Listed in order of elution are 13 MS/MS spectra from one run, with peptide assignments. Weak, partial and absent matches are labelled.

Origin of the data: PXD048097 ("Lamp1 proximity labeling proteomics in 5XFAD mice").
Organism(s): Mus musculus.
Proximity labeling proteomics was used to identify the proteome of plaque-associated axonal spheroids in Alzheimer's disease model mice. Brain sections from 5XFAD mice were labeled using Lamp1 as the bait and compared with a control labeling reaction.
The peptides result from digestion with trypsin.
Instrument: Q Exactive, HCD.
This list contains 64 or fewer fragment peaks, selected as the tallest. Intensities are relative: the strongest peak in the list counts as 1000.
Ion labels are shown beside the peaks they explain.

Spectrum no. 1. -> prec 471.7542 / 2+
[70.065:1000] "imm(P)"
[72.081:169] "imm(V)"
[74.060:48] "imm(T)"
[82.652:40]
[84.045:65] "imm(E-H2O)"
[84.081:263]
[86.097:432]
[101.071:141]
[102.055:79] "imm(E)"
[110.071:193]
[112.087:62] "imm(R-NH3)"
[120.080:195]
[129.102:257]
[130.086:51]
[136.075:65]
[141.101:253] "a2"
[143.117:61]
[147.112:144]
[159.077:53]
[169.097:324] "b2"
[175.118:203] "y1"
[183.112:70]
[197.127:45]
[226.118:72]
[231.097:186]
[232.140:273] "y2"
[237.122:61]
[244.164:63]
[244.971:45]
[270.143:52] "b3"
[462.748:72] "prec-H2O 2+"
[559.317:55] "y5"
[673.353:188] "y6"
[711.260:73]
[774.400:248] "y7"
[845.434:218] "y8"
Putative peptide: PATNEVVGR
Posterior probability: 99%
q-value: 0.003
Source protein: Methylmalonate-semialdehyde/malonate-semialdehyde dehydrogenase [acylating], mitochondrial (Aldh6a1, Q9EQ20)
Taxon: Mus musculus
Order not shown by the fragments: E5-V7

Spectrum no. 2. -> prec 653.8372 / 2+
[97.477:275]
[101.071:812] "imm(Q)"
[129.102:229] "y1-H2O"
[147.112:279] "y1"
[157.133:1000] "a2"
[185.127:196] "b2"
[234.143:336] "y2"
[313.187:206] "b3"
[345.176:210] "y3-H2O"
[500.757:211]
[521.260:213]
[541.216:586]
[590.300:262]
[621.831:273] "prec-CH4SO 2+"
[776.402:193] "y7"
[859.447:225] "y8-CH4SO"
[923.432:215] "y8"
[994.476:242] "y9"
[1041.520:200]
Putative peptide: AIQAM[Oxidation]GDKIESK
Posterior probability: 99%
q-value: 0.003
Source protein: Propionyl-CoA carboxylase alpha chain, mitochondrial (Pcca, Q91ZA3)
Taxon: Mus musculus
Order not shown by the fragments: A1-I2, G6-E10

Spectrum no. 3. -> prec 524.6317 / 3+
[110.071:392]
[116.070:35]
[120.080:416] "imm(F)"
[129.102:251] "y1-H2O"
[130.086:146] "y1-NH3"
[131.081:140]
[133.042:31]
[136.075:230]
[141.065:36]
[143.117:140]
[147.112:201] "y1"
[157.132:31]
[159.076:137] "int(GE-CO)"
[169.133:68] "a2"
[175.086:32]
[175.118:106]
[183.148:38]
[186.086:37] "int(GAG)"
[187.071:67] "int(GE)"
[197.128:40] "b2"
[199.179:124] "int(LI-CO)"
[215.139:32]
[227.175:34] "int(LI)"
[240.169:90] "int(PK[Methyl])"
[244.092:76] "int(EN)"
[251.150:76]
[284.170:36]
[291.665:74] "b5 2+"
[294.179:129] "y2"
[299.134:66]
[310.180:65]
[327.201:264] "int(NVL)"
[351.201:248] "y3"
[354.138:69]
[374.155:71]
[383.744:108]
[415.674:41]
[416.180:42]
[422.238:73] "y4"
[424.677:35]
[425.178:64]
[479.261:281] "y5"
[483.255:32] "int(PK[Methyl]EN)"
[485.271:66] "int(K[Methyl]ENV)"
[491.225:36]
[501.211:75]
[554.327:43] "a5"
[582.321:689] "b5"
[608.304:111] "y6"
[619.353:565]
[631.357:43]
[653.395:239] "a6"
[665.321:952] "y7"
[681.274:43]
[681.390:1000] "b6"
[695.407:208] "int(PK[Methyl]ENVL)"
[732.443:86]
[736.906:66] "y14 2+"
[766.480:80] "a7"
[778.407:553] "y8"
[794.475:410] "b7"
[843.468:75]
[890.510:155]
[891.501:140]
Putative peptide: VPK[Methyl]ENVLIGEGAGFK
Posterior probability: 75%
Also possible: VPKE[Methyl]NVLIGEGAGFK (prob. 15%)
Too few site-determining ions to place the modification firmly.
Source protein: Medium-chain specific acyl-CoA dehydrogenase, mitochondrial (Acadm, P45952)
Taxon: Mus musculus

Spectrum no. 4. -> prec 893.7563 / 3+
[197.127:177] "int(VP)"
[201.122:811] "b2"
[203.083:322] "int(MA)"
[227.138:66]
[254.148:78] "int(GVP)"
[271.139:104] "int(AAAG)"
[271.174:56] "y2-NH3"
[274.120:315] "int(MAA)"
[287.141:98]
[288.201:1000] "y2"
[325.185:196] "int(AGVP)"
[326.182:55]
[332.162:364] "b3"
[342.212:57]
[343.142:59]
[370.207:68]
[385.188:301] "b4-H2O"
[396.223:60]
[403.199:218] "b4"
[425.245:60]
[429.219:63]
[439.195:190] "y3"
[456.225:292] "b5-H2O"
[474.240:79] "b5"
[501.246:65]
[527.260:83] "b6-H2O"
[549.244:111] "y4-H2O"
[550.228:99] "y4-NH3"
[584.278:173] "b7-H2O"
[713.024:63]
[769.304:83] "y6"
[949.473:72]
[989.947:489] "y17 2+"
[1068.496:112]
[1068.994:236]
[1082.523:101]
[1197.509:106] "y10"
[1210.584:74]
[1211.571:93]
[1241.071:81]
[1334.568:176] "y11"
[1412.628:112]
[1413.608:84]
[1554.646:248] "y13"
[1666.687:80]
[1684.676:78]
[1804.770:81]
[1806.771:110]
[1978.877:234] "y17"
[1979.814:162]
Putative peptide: SIMAAAGVPVVEGYHGKDQSDQC[Trioxidation]LR
Posterior probability: 40%

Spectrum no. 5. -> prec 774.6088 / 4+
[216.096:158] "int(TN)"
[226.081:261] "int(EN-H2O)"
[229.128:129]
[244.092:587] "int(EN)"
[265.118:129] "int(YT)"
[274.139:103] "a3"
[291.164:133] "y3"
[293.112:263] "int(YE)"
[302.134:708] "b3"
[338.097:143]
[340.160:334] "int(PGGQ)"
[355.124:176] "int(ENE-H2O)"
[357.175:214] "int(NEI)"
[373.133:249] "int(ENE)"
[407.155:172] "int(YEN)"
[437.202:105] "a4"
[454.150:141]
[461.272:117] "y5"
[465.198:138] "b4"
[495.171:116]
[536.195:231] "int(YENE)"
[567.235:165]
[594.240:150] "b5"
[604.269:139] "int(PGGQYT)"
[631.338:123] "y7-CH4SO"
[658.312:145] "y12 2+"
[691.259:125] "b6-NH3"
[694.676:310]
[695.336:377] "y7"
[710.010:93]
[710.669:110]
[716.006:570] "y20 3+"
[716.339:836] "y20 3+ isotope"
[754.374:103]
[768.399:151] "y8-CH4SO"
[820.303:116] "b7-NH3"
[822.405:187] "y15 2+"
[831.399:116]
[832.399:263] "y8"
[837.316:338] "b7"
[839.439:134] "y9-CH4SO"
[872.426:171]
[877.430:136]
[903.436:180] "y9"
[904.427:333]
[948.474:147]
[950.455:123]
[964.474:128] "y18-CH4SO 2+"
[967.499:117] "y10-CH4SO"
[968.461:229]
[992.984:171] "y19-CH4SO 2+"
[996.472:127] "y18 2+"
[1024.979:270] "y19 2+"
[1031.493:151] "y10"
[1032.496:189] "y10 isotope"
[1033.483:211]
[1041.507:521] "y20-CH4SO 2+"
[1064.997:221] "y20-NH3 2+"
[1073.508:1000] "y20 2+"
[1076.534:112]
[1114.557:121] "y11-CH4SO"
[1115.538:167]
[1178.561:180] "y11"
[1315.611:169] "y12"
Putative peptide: SDVYENEIPGGQYTNLHFQAHSM[Oxidation]GLGSK
Posterior probability: 99%
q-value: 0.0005
Order not shown by the fragments: S1-V3, N6-E7, G11-Y13, T14-L16, S22-M23, G24-L25, G26-K28

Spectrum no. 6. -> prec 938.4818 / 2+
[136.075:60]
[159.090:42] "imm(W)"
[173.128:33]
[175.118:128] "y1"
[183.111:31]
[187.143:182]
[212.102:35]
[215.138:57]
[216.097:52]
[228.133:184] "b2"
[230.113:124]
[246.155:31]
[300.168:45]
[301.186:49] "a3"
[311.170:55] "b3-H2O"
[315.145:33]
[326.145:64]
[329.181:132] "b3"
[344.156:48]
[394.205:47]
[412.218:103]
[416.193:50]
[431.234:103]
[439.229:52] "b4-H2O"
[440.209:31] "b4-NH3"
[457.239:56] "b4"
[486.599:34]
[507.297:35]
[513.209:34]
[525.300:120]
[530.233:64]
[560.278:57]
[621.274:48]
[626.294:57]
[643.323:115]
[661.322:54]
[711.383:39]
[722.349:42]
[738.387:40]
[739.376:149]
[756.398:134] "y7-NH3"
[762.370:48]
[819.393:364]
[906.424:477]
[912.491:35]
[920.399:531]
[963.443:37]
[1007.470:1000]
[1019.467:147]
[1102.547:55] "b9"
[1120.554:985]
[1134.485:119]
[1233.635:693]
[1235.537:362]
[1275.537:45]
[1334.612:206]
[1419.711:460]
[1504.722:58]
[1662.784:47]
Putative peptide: NLTQC[Carbamidomethyl]WLSVVQGQVSR selected as M+1
Posterior probability: 30%
Also possible: QLQQYPRLREEMER (prob. 10%)
Another sequence also explains some of the peaks.

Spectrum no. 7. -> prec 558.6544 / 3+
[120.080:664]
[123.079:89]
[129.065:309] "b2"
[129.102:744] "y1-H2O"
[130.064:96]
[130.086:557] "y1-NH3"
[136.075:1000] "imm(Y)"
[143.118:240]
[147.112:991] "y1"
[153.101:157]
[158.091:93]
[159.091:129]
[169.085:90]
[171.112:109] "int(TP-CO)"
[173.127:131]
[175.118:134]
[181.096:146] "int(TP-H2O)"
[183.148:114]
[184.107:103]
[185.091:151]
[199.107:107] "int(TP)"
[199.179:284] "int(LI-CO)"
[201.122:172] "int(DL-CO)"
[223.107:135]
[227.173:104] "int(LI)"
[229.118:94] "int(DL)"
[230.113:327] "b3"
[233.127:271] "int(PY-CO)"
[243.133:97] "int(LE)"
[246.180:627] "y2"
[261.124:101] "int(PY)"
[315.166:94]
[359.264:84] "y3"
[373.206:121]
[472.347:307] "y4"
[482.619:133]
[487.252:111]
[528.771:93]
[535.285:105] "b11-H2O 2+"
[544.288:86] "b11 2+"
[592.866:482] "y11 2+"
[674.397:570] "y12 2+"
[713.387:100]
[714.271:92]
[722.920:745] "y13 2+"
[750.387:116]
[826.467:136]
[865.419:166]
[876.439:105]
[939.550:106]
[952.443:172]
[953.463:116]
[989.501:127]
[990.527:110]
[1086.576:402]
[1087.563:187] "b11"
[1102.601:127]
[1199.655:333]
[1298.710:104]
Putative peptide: GATPYGGVK[Methyl]LEDLIVK
Posterior probability: 65%
Also possible: GATPYGGVKLE[Methyl]DLIVK (prob. 10%); GATPYGGVKLED[Methyl]LIVK (prob. 5%)
Too few site-determining ions to place the modification firmly.
Source protein: Acetyl-CoA acetyltransferase, mitochondrial (Acat1, Q8QZT1)
Taxon: Mus musculus

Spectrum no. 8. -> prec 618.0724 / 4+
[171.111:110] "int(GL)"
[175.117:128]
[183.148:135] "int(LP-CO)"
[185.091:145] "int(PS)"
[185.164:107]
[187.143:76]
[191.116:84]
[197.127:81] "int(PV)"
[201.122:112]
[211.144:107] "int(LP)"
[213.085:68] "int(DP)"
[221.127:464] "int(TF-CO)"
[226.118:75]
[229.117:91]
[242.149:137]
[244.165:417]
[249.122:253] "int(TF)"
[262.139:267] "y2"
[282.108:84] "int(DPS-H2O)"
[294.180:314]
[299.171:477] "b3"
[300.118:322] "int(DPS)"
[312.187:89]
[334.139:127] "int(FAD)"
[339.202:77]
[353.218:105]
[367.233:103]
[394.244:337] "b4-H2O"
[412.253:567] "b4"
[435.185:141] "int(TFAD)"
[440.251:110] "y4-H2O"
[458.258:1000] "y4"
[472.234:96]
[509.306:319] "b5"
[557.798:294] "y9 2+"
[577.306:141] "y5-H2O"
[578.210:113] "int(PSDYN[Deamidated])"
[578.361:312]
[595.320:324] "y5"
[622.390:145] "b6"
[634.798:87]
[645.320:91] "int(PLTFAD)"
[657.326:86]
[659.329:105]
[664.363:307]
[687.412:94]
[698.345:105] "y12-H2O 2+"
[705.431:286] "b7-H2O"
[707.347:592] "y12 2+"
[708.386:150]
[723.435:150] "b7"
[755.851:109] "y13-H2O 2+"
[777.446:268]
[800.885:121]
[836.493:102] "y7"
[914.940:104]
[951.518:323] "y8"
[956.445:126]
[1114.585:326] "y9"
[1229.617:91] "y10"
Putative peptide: QGLLPLTFADPSDYN[Deamidated]KIHPVDK
Posterior probability: 98%
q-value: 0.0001
Source protein: Aconitate hydratase, mitochondrial (Aco2, Q99KI0)
Taxon: Mus musculus
Order not shown by the fragments: Q1-L3, F8-D10, P11-S12, K16-I17, P19-V20, D21-K22

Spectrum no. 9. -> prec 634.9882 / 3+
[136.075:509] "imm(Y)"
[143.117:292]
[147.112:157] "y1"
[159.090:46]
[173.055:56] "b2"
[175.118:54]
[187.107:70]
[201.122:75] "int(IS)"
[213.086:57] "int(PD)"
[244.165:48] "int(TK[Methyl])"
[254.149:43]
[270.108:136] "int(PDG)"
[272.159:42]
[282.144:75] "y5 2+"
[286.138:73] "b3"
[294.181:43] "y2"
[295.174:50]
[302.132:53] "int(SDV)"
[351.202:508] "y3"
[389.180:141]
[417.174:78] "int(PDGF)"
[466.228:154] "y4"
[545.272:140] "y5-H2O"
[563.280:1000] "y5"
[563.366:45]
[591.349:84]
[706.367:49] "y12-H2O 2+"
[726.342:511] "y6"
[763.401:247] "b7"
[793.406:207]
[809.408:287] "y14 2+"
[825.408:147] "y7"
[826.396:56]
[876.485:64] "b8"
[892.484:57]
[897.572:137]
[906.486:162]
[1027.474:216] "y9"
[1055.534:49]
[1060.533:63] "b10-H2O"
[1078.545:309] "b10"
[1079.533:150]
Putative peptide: GDISTK[Methyl]FLSDVYPDGFK
Posterior probability: 85%
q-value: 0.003
Source protein: Propionyl-CoA carboxylase alpha chain, mitochondrial (Pcca, Q91ZA3)
Taxon: Mus musculus
Order not shown by the fragments: G1-D2, S4-F7, S9-D10

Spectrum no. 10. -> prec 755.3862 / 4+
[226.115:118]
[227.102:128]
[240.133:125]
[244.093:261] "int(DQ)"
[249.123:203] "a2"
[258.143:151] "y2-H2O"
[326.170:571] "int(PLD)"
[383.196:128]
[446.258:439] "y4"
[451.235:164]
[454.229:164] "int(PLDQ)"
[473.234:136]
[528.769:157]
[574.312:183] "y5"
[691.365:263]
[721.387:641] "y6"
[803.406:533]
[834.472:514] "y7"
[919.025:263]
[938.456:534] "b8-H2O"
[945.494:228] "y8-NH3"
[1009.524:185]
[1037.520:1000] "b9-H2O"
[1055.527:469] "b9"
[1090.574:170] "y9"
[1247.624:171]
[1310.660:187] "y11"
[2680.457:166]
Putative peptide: EFANIHPFVPLDQAQGYQQLFQGLEK selected as M+1
Posterior probability: 90%
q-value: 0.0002
Source protein: Glycine dehydrogenase (decarboxylating), mitochondrial (Gldc, Q91W43)
Taxon: Mus musculus
Order not shown by the fragments: E1-V9, P10-Q15, G16-Y17, G23-K26

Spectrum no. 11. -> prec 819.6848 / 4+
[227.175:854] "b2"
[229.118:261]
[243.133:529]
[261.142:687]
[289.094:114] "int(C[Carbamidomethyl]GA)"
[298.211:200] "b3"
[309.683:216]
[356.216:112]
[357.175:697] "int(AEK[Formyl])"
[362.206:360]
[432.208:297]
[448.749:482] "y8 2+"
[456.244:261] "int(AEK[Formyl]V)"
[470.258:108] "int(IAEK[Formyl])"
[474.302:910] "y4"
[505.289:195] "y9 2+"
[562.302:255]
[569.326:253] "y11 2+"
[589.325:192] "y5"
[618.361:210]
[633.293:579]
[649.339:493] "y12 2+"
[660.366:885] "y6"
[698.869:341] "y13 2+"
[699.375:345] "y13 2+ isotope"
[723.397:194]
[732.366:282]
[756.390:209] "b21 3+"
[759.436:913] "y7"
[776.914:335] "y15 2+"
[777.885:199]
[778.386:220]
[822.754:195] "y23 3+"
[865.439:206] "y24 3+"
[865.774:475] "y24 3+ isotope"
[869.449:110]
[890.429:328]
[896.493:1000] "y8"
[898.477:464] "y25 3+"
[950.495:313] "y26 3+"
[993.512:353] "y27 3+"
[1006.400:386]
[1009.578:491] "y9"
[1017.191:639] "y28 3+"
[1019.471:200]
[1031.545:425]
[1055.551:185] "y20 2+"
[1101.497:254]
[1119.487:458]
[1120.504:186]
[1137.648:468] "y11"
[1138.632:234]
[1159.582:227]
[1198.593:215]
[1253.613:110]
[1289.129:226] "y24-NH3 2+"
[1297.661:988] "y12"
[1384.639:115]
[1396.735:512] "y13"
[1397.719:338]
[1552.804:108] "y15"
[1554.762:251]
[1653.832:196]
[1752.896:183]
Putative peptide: LIAEK[Formyl]VQAERPDTMLGVVC[Carbamidomethyl]GALHVADVSLR
Posterior probability: 85%
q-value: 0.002
Source protein: Acetyl-CoA carboxylase 1 (Acaca, Q5SWU9)
Taxon: Mus musculus
Order not shown by the fragments: A8-R10, P11-L15, G16-V17, G20-A21, V27-R30

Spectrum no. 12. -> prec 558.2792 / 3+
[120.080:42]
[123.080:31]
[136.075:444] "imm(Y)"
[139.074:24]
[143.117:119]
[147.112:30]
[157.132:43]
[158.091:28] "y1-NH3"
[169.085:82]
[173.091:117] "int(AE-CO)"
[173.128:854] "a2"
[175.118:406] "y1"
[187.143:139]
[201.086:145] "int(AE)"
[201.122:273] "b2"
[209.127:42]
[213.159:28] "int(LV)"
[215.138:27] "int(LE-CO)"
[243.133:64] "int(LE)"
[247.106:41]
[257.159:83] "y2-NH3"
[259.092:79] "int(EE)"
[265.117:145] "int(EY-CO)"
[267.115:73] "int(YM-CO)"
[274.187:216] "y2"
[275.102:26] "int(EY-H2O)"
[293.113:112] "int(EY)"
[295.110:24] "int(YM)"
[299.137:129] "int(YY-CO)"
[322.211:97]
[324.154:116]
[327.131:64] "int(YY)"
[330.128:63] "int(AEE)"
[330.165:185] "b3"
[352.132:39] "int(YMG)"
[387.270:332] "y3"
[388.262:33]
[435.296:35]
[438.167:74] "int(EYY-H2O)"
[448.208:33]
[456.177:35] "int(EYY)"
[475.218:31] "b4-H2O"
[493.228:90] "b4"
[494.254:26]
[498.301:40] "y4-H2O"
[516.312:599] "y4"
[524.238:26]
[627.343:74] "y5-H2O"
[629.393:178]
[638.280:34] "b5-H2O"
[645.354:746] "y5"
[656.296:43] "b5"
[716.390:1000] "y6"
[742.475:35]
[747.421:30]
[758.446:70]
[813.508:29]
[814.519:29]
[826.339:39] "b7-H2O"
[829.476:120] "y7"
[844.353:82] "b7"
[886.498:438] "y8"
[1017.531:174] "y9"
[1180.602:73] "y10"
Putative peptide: SLEYYMGLAEELVR
Posterior probability: 99%
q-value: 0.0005
Order not shown by the fragments: S1-L2

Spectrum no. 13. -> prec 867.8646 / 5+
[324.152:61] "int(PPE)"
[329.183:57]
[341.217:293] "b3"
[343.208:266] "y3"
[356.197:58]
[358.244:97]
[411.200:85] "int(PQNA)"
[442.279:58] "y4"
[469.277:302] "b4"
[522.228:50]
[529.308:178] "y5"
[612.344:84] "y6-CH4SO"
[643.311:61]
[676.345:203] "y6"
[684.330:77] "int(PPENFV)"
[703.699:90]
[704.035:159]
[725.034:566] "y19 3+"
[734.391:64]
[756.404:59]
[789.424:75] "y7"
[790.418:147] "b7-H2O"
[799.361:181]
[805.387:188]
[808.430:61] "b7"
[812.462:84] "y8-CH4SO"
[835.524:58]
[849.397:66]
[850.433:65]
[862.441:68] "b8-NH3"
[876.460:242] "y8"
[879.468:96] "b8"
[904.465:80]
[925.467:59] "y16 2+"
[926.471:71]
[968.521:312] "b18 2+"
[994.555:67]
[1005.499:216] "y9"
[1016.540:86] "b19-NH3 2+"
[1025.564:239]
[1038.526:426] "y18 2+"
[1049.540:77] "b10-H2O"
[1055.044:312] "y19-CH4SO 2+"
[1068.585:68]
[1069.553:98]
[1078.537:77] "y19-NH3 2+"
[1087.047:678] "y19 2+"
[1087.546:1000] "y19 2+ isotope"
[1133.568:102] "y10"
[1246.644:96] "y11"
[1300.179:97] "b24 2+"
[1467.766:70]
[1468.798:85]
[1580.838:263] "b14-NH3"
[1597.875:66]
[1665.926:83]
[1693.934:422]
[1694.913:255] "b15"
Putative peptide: LVQQPQNASTFINRPALGILPPENFVDKLQESLM[Oxidation]SVAPR selected as M+1
Posterior probability: 95%
Also possible: LVQQPQNASTFIN[Deamidated]RPALGILPPENFVDKLQESLM[Oxidation]SVAPR (prob. 5%)
The extra dalton could be deamidation or an isotope peak.
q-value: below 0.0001
Source protein: 4-aminobutyrate aminotransferase, mitochondrial (Abat, P61922)
Taxon: Mus musculus
Order not shown by the fragments: L1-Q3, P5-N7, S9-P15, A16-G18, P22-E23, F25-K28, A37-R39